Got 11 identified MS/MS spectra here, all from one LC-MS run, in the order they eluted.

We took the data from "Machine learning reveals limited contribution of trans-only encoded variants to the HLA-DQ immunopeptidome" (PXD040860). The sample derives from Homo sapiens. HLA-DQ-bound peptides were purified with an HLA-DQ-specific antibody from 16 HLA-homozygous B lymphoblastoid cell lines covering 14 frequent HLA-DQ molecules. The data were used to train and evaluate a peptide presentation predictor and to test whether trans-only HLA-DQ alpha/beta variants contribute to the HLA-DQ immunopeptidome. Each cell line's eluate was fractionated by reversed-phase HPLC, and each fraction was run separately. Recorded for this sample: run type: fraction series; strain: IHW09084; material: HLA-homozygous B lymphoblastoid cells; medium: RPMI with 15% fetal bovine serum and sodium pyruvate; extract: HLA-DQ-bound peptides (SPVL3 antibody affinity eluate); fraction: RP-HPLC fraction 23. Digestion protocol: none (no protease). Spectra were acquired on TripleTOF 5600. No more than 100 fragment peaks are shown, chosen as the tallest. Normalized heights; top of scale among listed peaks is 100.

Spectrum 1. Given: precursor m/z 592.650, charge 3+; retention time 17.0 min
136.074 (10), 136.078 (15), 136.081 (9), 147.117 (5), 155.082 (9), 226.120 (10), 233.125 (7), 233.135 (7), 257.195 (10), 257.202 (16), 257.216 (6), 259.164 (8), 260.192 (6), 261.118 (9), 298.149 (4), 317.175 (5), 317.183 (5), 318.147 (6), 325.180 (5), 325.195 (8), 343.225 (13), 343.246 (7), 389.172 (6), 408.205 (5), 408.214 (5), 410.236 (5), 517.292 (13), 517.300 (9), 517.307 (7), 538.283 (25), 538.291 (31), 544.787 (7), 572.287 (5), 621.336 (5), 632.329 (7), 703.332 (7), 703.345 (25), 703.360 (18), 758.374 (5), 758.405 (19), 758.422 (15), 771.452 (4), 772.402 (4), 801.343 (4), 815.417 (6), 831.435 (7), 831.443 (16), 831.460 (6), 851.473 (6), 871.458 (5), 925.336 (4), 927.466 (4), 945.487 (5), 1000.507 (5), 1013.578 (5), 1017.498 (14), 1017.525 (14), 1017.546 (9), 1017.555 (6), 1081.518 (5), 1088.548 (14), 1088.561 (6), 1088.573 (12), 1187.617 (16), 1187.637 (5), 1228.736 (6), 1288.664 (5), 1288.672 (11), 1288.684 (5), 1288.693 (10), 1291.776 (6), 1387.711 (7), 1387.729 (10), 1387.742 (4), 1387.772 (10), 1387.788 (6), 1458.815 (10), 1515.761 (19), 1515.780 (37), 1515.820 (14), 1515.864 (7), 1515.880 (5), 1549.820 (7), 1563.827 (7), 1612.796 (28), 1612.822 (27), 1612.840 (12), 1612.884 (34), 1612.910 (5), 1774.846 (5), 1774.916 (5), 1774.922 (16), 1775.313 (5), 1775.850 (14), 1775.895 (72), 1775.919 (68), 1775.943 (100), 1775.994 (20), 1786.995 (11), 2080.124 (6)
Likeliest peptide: YPGAVTVAWKADSSPVK, 99%
Bond coverage: 13 of 16
Neutral mass: 1774.928 Da
Fragment matches: Y immonium at 136.074, internal PGA at 226.120, a2 at 233.125, b3 at 318.147, y5 at 517.300, y10^2 at 544.787, y6 at 632.329, y7 at 703.360, y15^2 at 758.405, b16^2 at 815.417, y8 at 831.460, b9-H2O at 927.466, b9 at 945.487, y9-NH3 at 1000.507, y9 at 1017.546, y10 at 1088.573, y11 at 1187.637, y12 at 1288.693, y13 at 1387.772, y14 at 1458.815, y15 at 1515.820, b16-NH3 at 1612.796, y16 at 1612.884, precursor at 1775.943

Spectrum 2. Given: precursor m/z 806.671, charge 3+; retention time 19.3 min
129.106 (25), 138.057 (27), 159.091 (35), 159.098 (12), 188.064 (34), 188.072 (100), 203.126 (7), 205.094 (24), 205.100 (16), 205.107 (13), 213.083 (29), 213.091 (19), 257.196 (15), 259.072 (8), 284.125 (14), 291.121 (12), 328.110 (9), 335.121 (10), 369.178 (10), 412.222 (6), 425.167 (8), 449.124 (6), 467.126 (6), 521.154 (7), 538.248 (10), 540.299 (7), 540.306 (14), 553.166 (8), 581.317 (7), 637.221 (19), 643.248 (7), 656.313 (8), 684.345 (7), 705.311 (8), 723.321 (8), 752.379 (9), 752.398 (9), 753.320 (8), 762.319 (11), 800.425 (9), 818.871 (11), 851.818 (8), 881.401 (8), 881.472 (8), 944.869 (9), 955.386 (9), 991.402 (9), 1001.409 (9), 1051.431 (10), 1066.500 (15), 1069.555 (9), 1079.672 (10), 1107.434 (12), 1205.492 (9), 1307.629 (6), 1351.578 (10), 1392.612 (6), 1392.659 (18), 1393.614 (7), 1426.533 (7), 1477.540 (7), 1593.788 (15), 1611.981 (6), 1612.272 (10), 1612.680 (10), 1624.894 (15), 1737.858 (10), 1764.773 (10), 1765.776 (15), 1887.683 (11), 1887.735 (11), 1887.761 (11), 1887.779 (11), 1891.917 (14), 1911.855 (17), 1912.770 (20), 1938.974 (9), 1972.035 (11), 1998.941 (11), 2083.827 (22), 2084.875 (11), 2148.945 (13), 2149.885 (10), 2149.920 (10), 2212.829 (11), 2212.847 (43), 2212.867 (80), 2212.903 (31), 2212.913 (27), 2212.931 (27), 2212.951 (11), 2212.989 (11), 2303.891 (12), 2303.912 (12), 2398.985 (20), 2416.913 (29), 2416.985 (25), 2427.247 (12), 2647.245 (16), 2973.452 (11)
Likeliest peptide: IPDPDAKKPEDWDEEM[Oxidation]DGEW, 90%
Bond coverage: 6 of 19
Protein: Calreticulin (CALR, P27797)
Species: Homo sapiens
Neutral mass: 2416.991 Da
Fragment matches: W immonium at 159.091, y1 at 205.100, b5 at 538.248, b14^2 at 818.871, b19^2 at 1107.434, b12 at 1392.659, b15 at 1765.776, b18 at 2084.875

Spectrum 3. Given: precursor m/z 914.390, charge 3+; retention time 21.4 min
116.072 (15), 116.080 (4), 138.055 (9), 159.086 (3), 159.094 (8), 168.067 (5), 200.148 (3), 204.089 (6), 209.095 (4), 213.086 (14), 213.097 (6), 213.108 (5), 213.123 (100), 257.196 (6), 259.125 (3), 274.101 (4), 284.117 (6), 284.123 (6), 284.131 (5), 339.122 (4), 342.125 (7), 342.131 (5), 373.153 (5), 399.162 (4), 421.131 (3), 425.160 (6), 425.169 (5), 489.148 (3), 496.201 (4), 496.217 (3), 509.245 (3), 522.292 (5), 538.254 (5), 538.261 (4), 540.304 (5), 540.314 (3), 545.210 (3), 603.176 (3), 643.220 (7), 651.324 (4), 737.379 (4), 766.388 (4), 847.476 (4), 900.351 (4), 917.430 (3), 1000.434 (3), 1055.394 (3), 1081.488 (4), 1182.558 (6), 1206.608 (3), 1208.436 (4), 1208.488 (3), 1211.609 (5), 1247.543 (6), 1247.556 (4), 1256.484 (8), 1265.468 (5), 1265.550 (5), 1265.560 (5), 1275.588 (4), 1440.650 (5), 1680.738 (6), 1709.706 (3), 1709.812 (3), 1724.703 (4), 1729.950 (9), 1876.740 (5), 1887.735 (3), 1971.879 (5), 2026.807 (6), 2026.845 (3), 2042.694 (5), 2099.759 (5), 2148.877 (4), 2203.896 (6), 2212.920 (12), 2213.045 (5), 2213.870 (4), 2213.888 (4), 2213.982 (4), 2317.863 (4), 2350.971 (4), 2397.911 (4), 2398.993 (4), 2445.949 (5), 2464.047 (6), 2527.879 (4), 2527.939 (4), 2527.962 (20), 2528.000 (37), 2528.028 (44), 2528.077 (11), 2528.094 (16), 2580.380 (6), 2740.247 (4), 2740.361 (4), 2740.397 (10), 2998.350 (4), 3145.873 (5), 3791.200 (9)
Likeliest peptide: IPDPDAKKPEDWDEEM[Oxidation]DGEWEPP, 90%
Bond coverage: 7 of 22
Protein: Calreticulin (CALR, P27797)
Species: Homo sapiens
Neutral mass: 2740.148 Da
Fragment matches: y1 at 116.072, W immonium at 159.094, y2 at 213.123, internal PDA at 284.123, internal PED at 342.131, internal PDPDA at 496.201, b5 at 538.254, internal PDAKK at 540.314, b7 at 737.379, b8-H2O at 847.476, b11 at 1206.608, y20^2 at 1208.488, y18 at 2203.896, b19 at 2213.888, y20-NH3 at 2398.993

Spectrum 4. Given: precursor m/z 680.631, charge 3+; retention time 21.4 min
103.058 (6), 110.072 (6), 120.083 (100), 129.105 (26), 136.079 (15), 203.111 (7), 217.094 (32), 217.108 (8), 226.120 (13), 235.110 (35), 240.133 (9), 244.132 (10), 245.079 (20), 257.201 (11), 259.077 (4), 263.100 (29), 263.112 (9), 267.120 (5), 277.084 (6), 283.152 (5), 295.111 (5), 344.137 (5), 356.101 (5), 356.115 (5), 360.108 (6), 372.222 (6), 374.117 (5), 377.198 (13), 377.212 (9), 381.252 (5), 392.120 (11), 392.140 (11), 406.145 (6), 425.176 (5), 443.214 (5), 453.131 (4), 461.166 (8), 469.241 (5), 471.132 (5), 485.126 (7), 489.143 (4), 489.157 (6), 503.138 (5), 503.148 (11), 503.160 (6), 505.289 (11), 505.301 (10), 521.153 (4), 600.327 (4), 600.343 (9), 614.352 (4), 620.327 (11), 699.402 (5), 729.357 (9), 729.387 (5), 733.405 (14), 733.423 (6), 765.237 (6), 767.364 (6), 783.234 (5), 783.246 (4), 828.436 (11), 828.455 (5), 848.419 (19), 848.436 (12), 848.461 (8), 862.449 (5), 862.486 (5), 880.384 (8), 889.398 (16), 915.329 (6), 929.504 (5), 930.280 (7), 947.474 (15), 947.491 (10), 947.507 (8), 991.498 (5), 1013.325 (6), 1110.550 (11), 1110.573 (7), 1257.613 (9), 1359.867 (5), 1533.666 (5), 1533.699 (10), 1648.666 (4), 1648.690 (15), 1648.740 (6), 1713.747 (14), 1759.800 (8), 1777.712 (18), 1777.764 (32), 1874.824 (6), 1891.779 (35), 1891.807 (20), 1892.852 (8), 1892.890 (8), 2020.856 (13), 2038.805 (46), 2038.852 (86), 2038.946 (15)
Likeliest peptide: FDEDEM[Oxidation]FYVDLDKKET, 99%
Bond coverage: 11 of 15
Protein: HLA class II histocompatibility antigen, DP alpha 1 chain (HLA-DPA1, P20036)
Species: Homo sapiens
Neutral mass: 2038.871 Da
Fragment matches: F immonium at 120.083, a2 at 235.110, b2 at 263.100, internal DKK at 372.222, internal EDE at 374.117, y3 at 377.198, b3 at 392.140, internal VDLD at 443.214, internal DEDE at 489.143, b4-H2O at 489.157, y4 at 505.301, internal EDEM[Oxidation] at 521.153, y5 at 620.327, y6 at 733.405, b6-H2O at 765.237, y12^2 at 767.364, b6 at 783.246, y7 at 848.436, y14-H2O^2 at 880.384, y14^2 at 889.398, y8-H2O at 929.504, y8 at 947.507, y9 at 1110.573, y10 at 1257.613, y12 at 1533.699, y13 at 1648.740, y14-H2O at 1759.800, y14 at 1777.764, y15-H2O at 1874.824

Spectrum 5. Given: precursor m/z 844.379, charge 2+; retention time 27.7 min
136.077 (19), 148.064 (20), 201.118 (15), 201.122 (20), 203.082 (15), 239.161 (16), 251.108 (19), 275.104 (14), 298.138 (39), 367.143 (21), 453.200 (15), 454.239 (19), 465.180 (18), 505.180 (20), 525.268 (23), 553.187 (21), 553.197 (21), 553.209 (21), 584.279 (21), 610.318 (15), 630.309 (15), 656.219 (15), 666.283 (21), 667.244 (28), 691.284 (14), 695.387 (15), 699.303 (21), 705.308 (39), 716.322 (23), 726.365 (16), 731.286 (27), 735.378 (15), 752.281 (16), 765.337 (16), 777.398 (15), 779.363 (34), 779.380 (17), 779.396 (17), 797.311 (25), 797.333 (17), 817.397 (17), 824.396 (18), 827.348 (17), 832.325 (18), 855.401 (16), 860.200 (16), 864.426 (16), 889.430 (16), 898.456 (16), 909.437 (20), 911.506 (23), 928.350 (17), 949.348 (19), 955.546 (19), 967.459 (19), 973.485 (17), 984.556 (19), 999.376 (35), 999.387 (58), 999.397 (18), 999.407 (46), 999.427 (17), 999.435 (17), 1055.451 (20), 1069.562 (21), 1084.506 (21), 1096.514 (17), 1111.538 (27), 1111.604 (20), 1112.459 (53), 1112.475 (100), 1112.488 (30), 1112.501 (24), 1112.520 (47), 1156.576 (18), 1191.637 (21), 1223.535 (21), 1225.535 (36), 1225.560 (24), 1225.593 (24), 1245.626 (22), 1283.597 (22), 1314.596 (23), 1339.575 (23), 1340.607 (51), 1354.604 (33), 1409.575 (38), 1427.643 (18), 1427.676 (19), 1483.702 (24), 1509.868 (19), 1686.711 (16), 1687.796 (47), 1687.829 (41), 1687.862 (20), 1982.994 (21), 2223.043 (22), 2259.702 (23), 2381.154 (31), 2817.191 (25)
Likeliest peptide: AMMIHDQGDLIDSIE, 90%
Bond coverage: 9 of 14
Protein: Syntaxin-12 (STX12, Q86Y82)
Species: Homo sapiens
Neutral mass: 1686.743 Da
Fragment matches: b2 at 203.082, b5 at 584.279, b6 at 699.303, b13-H2O^2 at 705.308, b7 at 827.348, b9 at 999.407, b10 at 1112.488, y11-H2O at 1223.535, b11 at 1225.560, b12 at 1340.607, b13 at 1427.643

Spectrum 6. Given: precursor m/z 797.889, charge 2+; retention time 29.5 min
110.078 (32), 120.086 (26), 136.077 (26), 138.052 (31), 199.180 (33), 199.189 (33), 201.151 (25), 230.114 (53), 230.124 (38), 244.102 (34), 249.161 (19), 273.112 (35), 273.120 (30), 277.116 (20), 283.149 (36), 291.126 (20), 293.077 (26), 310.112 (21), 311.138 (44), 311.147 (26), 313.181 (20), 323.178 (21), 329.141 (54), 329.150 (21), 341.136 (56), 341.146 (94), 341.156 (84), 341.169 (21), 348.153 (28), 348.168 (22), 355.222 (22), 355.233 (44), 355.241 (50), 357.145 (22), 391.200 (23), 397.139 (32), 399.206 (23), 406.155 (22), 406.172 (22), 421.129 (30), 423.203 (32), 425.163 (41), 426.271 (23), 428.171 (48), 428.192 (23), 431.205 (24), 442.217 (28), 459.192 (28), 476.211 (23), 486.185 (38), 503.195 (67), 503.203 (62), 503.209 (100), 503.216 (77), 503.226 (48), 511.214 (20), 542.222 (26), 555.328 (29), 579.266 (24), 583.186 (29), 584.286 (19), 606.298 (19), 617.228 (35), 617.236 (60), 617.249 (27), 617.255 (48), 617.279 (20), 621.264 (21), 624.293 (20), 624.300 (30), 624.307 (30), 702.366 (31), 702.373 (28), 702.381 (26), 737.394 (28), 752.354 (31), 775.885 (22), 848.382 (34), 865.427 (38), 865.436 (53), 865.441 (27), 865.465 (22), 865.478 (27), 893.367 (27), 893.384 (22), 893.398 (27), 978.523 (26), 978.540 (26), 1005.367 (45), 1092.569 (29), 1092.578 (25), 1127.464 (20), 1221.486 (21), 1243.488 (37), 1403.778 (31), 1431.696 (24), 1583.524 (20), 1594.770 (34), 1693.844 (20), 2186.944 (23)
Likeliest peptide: IIQAEFYLNPDQSG, 99%
Bond coverage: 8 of 13
Protein: HLA class II histocompatibility antigen, DR alpha chain (HLA-DRA, P01903)
Species: Homo sapiens
Neutral mass: 1593.763 Da
Fragment matches: Y immonium at 136.077, a2 at 199.180, y3-H2O at 273.120, y3 at 291.126, b3 at 355.233, y4 at 406.155, b4 at 426.271, y5-NH3 at 486.185, y5 at 503.209, y6 at 617.255, b6 at 702.381, b7 at 865.441, y8 at 893.398, b8 at 978.523, b9 at 1092.569, precursor at 1594.770

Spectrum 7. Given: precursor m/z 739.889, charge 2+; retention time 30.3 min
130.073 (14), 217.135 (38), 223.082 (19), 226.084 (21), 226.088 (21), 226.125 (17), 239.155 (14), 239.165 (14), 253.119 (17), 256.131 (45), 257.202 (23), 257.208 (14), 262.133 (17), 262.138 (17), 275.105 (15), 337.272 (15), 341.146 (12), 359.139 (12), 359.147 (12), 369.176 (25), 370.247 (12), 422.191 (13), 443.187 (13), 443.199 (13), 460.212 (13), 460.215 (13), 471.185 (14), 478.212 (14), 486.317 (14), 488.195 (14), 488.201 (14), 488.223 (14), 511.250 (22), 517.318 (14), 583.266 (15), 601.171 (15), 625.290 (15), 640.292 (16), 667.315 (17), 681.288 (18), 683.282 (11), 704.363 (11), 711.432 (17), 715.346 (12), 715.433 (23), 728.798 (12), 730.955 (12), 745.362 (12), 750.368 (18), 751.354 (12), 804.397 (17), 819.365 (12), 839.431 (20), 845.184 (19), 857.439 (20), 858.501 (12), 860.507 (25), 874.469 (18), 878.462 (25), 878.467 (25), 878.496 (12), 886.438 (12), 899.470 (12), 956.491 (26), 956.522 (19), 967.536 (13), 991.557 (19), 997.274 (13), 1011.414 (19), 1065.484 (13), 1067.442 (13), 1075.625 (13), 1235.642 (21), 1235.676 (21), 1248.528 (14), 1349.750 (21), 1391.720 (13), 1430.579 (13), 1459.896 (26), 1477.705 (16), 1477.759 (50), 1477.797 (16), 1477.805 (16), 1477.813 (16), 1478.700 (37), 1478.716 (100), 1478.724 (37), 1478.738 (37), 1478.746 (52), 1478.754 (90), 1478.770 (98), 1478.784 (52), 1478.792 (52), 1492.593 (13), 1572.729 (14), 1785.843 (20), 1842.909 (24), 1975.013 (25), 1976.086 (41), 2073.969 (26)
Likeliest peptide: [Acetyl]-SNPFLKQVFNKD, 90%
Bond coverage: 8 of 11
Protein: MOB kinase activator 3A (MOB3A, Q96BX8)
Species: Homo sapiens
Neutral mass: 1477.763 Da
Fragment matches: b2-H2O at 226.084, y2 at 262.138, b3 at 341.146, a4 at 460.215, b4-NH3 at 471.185, b4 at 488.223, y6 at 750.368, b7-H2O at 839.431, b7 at 857.439, y7 at 878.467, b8 at 956.522, y8 at 991.557, y10 at 1235.676, precursor at 1478.754

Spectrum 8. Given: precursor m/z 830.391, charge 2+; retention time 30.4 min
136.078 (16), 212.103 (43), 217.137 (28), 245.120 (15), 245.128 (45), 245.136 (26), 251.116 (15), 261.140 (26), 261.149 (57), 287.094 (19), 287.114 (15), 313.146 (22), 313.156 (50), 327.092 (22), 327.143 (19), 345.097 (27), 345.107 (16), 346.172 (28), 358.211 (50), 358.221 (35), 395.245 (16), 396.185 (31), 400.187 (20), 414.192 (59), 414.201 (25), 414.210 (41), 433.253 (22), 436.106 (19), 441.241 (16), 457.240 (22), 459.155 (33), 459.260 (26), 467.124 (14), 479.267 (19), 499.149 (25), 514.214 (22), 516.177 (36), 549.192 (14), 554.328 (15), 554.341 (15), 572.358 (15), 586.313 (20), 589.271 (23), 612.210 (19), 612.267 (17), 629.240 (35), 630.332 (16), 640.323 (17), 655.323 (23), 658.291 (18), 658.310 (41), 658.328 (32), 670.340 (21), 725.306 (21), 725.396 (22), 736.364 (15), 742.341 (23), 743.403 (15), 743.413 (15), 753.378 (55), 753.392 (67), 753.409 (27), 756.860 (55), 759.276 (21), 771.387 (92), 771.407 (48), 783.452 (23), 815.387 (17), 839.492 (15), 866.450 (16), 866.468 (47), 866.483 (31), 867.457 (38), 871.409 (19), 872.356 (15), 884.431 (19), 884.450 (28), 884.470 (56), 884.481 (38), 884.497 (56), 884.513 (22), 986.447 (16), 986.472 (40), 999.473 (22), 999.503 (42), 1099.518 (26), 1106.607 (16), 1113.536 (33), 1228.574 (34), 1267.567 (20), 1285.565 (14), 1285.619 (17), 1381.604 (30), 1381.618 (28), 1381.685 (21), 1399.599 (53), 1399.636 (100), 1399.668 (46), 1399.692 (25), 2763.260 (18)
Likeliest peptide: TPNTPFLIDNDGNIE, 95%
Bond coverage: 10 of 14
Protein: Calsyntenin-3 (CLSTN3, Q9BQT9)
Species: Homo sapiens
Neutral mass: 1658.767 Da
Fragment matches: y2 at 261.140, internal NDG at 287.094, b3 at 313.146, internal TPF at 346.172, internal PFL at 358.211, b4-H2O at 396.185, y4-H2O at 414.192, b4 at 414.201, internal TPFL at 459.260, b6 at 658.328, a7 at 743.403, b7-H2O at 753.392, y7-NH3 at 759.276, b7 at 771.407, b8-H2O at 866.483, b8-NH3 at 867.457, y8-NH3 at 872.356, b8 at 884.481, b9 at 999.503, b10 at 1113.536, b11 at 1228.574, b12-H2O at 1267.567, b12 at 1285.619, b13-H2O at 1381.618, b13 at 1399.636

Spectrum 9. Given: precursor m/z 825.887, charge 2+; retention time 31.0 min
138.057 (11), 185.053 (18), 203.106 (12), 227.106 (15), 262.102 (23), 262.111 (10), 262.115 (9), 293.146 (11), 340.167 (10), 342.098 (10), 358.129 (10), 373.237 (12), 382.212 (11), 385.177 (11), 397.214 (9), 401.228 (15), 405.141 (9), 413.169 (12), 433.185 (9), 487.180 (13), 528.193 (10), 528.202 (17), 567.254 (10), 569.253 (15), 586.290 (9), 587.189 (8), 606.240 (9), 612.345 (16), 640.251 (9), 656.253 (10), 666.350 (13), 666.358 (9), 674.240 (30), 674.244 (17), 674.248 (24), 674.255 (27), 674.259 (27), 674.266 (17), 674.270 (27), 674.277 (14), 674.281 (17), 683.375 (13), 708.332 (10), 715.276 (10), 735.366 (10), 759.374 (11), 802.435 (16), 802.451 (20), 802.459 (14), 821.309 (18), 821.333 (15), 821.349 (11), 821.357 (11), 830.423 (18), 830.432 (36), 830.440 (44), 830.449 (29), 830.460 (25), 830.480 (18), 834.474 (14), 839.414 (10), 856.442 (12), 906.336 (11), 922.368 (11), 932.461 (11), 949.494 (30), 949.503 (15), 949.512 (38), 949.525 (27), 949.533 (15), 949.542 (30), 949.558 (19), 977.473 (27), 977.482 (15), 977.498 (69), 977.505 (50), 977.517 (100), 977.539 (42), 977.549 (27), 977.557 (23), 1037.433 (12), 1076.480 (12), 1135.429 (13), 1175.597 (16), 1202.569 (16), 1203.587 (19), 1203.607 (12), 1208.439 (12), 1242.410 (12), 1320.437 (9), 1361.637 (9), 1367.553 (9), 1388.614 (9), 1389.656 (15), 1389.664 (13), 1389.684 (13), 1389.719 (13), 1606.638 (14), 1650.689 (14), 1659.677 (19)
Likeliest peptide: DRIINAFFPEGEDQ, 90%
Bond coverage: 6 of 13
Protein: Calcineurin B homologous protein 1 (CHP1, Q99653)
Species: Homo sapiens
Neutral mass: 1649.759 Da
Fragment matches: y2 at 262.102, b5 at 612.345, y6-H2O at 656.253, b6-NH3 at 666.358, y6 at 674.266, b6 at 683.375, y13-H2O^2 at 759.374, a7 at 802.451, y7 at 821.333, b7 at 830.449, a8 at 949.525, b8 at 977.517, b10 at 1203.607, y12-H2O at 1361.637, b12 at 1389.684

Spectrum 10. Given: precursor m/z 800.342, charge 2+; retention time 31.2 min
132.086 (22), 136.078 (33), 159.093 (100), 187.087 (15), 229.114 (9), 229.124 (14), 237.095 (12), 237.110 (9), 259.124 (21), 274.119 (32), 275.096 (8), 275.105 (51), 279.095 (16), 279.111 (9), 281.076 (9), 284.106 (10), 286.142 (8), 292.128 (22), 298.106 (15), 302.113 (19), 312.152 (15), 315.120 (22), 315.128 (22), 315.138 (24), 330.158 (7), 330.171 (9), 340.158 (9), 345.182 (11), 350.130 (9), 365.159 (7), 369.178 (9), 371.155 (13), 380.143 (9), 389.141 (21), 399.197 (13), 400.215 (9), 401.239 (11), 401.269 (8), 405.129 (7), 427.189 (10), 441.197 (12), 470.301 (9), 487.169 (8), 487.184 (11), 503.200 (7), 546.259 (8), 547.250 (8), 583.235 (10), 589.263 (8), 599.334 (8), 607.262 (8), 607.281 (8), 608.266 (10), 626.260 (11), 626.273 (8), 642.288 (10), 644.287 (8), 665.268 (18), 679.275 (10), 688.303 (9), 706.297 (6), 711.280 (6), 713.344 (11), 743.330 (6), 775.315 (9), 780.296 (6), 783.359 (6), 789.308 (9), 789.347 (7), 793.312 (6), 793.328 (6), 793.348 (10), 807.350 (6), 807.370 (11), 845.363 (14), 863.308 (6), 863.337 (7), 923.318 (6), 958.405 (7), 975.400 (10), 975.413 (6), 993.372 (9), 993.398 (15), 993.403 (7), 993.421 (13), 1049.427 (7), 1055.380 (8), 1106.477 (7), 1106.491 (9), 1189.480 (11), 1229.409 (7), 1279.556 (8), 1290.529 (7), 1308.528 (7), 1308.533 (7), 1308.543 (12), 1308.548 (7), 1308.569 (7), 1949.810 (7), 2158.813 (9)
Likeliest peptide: AQDLTDYGELSDWS, 90%
Bond coverage: 6 of 13
Protein: Interleukin-27 subunit beta (EBI3, Q14213)
Species: Homo sapiens
Neutral mass: 1598.669 Da
Fragment matches: Y immonium at 136.078, W immonium at 159.093, y2-H2O at 274.119, y2 at 292.128, b3-NH3 at 298.106, b3 at 315.128, internal TDY at 380.143, y3-H2O at 389.141, y5-H2O at 589.263, y5 at 607.281, b6-H2O at 626.273, b6 at 644.287, y7-H2O at 775.315, b7-H2O at 789.347, y7 at 793.328, b7 at 807.350, b9-H2O at 975.400, b9 at 993.421, b10 at 1106.491, b12-H2O at 1290.529, b12 at 1308.569

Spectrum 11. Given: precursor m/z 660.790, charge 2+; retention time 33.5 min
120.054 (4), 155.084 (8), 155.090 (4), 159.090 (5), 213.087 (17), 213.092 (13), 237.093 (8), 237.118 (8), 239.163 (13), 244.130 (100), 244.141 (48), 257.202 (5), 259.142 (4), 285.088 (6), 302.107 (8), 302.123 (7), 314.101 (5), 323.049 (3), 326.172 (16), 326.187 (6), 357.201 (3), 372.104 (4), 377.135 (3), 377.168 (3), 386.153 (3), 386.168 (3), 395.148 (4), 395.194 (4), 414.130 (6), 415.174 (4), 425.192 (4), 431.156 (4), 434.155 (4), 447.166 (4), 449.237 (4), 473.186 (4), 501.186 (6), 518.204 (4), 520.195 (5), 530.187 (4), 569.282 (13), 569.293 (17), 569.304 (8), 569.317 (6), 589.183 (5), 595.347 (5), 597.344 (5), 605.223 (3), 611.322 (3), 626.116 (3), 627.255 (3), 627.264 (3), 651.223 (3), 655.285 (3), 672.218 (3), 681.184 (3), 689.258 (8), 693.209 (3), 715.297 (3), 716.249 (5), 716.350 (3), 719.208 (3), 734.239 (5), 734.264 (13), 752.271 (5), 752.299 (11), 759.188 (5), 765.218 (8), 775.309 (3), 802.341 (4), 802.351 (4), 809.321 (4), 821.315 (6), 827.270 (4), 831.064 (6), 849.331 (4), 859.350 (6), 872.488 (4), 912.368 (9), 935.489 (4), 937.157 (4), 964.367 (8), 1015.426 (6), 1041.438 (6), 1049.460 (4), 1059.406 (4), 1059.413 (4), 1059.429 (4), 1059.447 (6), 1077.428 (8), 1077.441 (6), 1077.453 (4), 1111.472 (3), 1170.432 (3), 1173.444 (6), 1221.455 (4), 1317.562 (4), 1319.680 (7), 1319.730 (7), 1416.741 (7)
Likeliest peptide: WDESSFPDIPGA, 99%
Bond coverage: 6 of 11
Protein: Amino acid transporter heavy chain SLC3A2 (SLC3A2, P08195)
Species: Homo sapiens
Neutral mass: 1319.565 Da
Fragment matches: W immonium at 159.090, y3 at 244.130, internal PDI at 326.172, b3 at 431.156, y6 at 569.293, b5 at 605.223, y7 at 716.350, b6-H2O at 734.264, b6 at 752.299, b7 at 849.331, b8 at 964.367, a9 at 1049.460, b9-H2O at 1059.447, b9 at 1077.453